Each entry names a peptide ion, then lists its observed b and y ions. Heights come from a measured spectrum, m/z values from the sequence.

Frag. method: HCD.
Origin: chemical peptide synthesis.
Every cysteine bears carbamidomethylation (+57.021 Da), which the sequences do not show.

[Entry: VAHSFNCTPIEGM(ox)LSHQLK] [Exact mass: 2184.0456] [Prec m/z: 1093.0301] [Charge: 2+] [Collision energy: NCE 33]
mass | INTENSITY | assignment
:-: | :-: | :-:
147.11 | 95 | y1
260.20 | 58 | y2
308.17 | 999 | b3
388.26 | 183 | y3
395.20 | 371 | b4
525.31 | 245 | y4
542.27 | 191 | b5
612.35 | 201 | y5
656.32 | 276 | b6
929.49 | 96 | y8
1058.53 | 82 | y9
1268.67 | 354 | y11
1313.59 | 142 | b12
1369.71 | 80 | y12
$$$$

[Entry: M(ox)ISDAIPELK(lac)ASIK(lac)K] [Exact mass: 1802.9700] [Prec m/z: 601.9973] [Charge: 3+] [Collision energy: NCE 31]
mass | INTENSITY | assignment
:-: | :-: | :-:
147.11 | 703 | y1
261.13 | 151 | b2
347.23 | 373 | y2
348.16 | 96 | b3
409.75 | 117 | y6^2+
463.19 | 94 | b4
466.29 | 78 | y7^2+
534.22 | 718 | b5
547.34 | 303 | y4
579.34 | 310 | y9^2+
618.38 | 999 | y5
629.32 | 16 | b11^2+
635.88 | 28 | y10^2+
647.31 | 396 | b6
671.40 | 23 | y11^2+
729.38 | 11 | b13^2+
818.50 | 321 | y6
873.40 | 33 | b8
931.58 | 193 | y7
1060.62 | 95 | y8
1157.68 | 135 | y9
$$$$

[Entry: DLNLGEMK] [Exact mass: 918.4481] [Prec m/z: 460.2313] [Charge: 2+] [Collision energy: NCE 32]
mass | INTENSITY | assignment
:-: | :-: | :-:
147.11 | 408 | y1
229.12 | 607 | b2
278.15 | 506 | y2
343.16 | 198 | b3
346.18 | 19 | y6^2+
407.20 | 97 | y3
456.25 | 18 | b4
464.22 | 559 | y4
513.27 | 4 | b5
577.30 | 462 | y5
642.31 | 9 | b6
691.34 | 999 | y6
804.43 | 20 | y7
$$$$